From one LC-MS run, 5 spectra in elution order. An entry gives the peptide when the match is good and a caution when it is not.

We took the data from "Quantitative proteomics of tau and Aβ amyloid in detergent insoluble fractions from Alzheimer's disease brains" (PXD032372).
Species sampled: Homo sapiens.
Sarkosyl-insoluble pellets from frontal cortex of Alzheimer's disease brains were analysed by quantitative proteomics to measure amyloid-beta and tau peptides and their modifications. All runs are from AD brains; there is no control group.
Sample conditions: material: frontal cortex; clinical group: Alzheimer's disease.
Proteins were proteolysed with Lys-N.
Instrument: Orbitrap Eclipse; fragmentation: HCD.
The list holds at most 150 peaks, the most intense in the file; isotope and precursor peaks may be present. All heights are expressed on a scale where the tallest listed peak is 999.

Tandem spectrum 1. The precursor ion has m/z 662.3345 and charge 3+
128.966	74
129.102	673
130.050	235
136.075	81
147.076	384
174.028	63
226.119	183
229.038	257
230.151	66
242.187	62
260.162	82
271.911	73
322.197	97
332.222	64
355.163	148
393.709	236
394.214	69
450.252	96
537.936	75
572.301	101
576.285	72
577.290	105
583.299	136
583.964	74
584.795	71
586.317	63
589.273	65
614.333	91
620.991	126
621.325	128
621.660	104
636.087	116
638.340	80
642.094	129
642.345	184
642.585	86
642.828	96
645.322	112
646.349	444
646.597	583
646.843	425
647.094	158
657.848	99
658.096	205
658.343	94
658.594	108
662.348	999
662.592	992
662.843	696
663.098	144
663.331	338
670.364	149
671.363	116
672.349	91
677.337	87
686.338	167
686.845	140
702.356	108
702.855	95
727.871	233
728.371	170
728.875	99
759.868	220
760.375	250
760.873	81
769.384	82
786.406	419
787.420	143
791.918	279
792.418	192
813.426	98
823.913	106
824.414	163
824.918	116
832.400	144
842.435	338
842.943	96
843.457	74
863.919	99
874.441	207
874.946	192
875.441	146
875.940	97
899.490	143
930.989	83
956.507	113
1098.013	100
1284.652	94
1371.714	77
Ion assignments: 130.050 = y(1)-NH3+, 147.076 = y(1)+, 260.162 = y(2)+, 577.290 = b(11)-H2O++, 642.828 = b(12)++, 677.337 = b(13)-H2O++, 686.338 = b(13)++, 686.845 = b(13)++ M+1, 1284.652 = b(12)+, 1371.714 = b(13)+
Top hit: KRASPNSDDTVLSPQELQ [60%]

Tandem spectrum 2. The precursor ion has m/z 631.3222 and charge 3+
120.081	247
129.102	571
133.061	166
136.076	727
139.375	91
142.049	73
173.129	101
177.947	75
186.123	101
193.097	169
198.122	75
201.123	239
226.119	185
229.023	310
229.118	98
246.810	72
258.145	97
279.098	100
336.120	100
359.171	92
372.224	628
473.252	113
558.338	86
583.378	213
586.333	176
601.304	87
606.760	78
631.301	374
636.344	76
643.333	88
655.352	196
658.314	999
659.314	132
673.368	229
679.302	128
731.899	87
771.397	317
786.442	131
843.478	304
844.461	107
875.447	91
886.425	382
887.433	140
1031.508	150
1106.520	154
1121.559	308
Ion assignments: 129.102 = y(1)-H2O+, 136.076 = Imm-Y, 173.129 = internal IS-CO, 198.122 = internal PQ-CO, 201.123 = internal IS, 226.119 = internal PQ, 229.118 = internal DI, 258.145 = y(2)-NH3+, 279.098 = internal YD, 336.120 = internal GYD, 372.224 = y(3)+, 473.252 = b(4)+, 558.338 = a(5)+, 586.333 = b(5)+, 601.304 = y(11)-H2O++, 655.352 = b(6)-H2O+, 658.314 = y(6)+, 659.314 = y(6)+ M+1, 673.368 = b(6)+, 771.397 = y(7)+, 786.442 = b(7)+, 843.478 = b(8)+, 886.425 = y(8)+, 887.433 = y(8)+ M+1, 1106.520 = y(10)+, 1121.559 = b(10)+
Top hit: KAC(+57.02)LISLGYDIGNDPQK [99%]
Mods: carbamidomethylation on C3 | Bonds covered: 9 of 16 | Protein's organism: Homo sapiens

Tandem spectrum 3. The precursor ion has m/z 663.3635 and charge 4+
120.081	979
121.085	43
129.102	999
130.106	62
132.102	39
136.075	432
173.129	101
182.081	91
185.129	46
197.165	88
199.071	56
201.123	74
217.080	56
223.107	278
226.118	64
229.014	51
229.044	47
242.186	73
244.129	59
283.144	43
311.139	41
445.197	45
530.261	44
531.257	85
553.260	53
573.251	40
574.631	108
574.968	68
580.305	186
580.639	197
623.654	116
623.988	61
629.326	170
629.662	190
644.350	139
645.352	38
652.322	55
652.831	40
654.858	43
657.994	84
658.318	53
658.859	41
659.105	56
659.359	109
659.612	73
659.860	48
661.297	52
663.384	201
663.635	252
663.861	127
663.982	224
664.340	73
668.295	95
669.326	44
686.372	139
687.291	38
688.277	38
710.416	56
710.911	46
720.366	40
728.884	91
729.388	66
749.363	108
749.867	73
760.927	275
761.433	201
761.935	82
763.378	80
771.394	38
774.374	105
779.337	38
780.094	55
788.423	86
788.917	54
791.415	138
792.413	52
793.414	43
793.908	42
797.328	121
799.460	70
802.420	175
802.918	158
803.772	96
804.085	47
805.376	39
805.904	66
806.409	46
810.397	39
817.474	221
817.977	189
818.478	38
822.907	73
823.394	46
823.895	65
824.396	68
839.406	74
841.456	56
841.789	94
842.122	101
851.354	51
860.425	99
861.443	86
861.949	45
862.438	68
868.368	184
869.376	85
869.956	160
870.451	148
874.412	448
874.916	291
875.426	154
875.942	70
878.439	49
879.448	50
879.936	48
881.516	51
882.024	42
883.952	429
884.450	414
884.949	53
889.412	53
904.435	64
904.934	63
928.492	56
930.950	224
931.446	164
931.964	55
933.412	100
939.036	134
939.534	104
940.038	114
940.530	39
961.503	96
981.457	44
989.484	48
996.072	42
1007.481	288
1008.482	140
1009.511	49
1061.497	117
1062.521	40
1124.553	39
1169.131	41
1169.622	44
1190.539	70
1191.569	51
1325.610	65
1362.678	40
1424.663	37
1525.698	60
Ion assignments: 120.081 = Imm-F, 121.085 = Imm-F M+1, 226.118 = b(2)-NH3+, 530.261 = b(5)+, 658.859 = precursor-H2O++++, 659.105 = precursor-NH3++++, 659.359 = precursor-NH3++++ M+1, 659.612 = precursor-NH3++++ M+2, 659.860 = precursor-NH3++++ M+3, 661.297 = b(6)+, 710.416 = y(12)++, 710.911 = y(12)++ M+1, 760.927 = y(13)++, 761.433 = y(13)++ M+1, 761.935 = y(13)++ M+2, 774.374 = b(7)+, 788.423 = b(14)-NH3++, 817.474 = y(14)++, 817.977 = y(14)++ M+1, 818.478 = y(14)++ M+2, 841.456 = y(22)+++, 841.789 = y(22)+++ M+1, 842.122 = y(22)+++ M+2, 881.516 = y(15)++, 882.024 = y(15)++ M+1, 889.412 = b(8)+, 939.036 = y(16)++, 939.534 = y(16)++ M+1, 940.038 = y(16)++ M+2, 1169.131 = y(20)++
Top hit: KNASEMIDKLTLTFNRTRQAVIT [90%]
Mods: none | Bonds covered: 9 of 22 | Protein's organism: Homo sapiens
Probable second peptide in the scan: KC(+57.02)LELFSELAEDKENY/3 at m/z 663.31, with 182.081 = y(1)+, 531.257 = b(4)+, 553.260 = y(4)+, 791.415 = b(6)+, 797.328 = y(6)+, 868.368 = y(7)+, 878.439 = b(7)+, 981.457 = y(8)+, 1007.481 = b(8)+

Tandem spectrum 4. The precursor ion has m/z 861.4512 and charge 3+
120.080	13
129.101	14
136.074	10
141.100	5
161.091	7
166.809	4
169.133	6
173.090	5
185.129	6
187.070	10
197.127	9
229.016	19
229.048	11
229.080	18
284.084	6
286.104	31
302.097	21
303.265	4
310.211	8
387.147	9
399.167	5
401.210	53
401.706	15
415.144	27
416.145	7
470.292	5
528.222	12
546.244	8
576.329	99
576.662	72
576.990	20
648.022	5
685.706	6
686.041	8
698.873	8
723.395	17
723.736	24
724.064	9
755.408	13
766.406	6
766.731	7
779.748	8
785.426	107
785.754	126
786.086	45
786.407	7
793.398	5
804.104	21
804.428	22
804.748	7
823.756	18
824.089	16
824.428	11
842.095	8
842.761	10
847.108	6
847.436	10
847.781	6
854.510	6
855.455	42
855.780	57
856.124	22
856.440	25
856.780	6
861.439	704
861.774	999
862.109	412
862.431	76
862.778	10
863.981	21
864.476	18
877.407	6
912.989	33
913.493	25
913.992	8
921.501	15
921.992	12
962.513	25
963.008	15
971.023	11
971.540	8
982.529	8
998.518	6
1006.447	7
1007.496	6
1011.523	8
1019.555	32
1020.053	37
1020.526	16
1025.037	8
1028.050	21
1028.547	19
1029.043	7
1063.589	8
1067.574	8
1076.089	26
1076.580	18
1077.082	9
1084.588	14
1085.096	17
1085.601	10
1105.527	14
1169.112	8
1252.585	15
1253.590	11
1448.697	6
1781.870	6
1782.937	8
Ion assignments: 173.090 = y(2)+, 229.080 = b(2)+, 284.084 = internal DGE-H2O, 286.104 = b(3)+, 302.097 = internal DGE, 387.147 = a(4)+, 401.210 = y(7)++, 415.144 = b(4)+, 416.145 = b(4)+ M+1, 528.222 = b(5)+, 546.244 = y(5)+, 698.873 = y(12)-NH3++, 755.408 = y(13)-NH3++, 766.406 = y(20)+++, 823.756 = y(22)+++, 824.089 = y(22)+++ M+1, 824.428 = y(22)+++ M+2, 855.455 = precursor-H2O+++, 861.439 = precursor+++, 861.774 = precursor+++ M+1, 862.109 = precursor+++ M+2, 863.981 = y(15)++, 864.476 = y(15)++ M+1, 912.989 = y(16)-NH3++, 913.493 = y(16)-NH3++ M+1, 913.992 = y(16)-NH3++ M+2, 921.501 = y(16)++, 962.513 = y(17)-NH3++, 963.008 = y(17)-NH3++ M+1, 971.023 = y(17)++, 1019.555 = y(18)-NH3++, 1020.053 = y(18)-NH3++ M+1, 1028.050 = y(18)++, 1028.547 = y(18)++ M+1, 1029.043 = y(18)++ M+2, 1076.089 = y(19)-NH3++, 1084.588 = y(19)++, 1085.096 = y(19)++ M+1, 1085.601 = y(19)++ M+2, 1169.112 = y(21)-NH3++, 1252.585 = b(12)-H2O+, 1253.590 = b(12)-H2O+ M+1
Top hit: (+42.01)-ADGELNVDSLITRLLEVRGC(+57.02)RPG [90%]
Mods: acetylation on the N-terminus and carbamidomethylation on C20 | Bonds covered: 11 of 22 | Protein's organism: Homo sapiens

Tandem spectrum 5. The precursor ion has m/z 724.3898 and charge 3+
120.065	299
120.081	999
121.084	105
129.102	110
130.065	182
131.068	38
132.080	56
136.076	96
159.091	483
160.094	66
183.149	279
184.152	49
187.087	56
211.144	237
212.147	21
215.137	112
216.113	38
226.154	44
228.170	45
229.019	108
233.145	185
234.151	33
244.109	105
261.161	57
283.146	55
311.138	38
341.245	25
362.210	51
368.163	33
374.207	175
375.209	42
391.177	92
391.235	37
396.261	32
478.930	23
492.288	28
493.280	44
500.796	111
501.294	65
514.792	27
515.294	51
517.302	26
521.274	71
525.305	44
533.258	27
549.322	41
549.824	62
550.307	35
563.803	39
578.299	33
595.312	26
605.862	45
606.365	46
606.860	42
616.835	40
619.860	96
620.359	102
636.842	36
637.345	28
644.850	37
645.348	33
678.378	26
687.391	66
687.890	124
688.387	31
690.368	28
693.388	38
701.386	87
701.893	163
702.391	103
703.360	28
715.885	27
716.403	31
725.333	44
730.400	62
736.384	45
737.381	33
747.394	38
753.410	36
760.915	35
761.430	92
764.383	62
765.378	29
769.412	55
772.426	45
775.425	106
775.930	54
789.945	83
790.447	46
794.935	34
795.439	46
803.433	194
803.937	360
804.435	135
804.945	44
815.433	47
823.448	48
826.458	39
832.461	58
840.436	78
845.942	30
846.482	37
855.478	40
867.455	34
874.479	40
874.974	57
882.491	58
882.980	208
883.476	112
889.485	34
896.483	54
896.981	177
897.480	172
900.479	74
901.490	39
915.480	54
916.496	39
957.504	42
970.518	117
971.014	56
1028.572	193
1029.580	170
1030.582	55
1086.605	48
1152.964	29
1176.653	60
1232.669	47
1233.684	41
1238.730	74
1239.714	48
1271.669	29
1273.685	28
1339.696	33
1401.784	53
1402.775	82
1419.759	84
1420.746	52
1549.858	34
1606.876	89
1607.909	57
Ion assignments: 120.065 = y(1)+, 120.081 = Imm-F, 121.084 = Imm-F M+1, 136.076 = Imm-Y, 159.091 = Imm-W, 160.094 = Imm-W M+1, 215.137 = y(2)-H2O+, 226.154 = b(2)+, 233.145 = y(2)+, 362.210 = y(3)-H2O+, 368.163 = internal YFG, 374.207 = internal PLY, 375.209 = internal PLY M+1, 391.177 = internal FGW, 396.261 = b(4)+, 514.792 = b(9)++, 521.274 = internal PLYF, 525.305 = b(5)+, 578.299 = internal PLYFG, 619.860 = b(11)++, 620.359 = b(11)++ M+1, 701.386 = b(12)++, 794.935 = b(14)-NH3++, 795.439 = b(14)-NH3++ M+1, 803.433 = b(14)++, 803.937 = b(14)++ M+1, 804.435 = b(14)++ M+2, 815.433 = y(13)-NH3++, 896.483 = b(15)++, 915.480 = b(8)+, 1028.572 = b(9)+, 1029.580 = b(9)+ M+1, 1030.582 = b(9)+ M+2, 1238.730 = b(11)+, 1401.784 = b(12)+, 1402.775 = b(12)+ M+1
Top hit: KPGLEKDFLPLYFGWFLT [99%]
Mods: none | Bonds covered: 11 of 17 | Protein's organism: Homo sapiens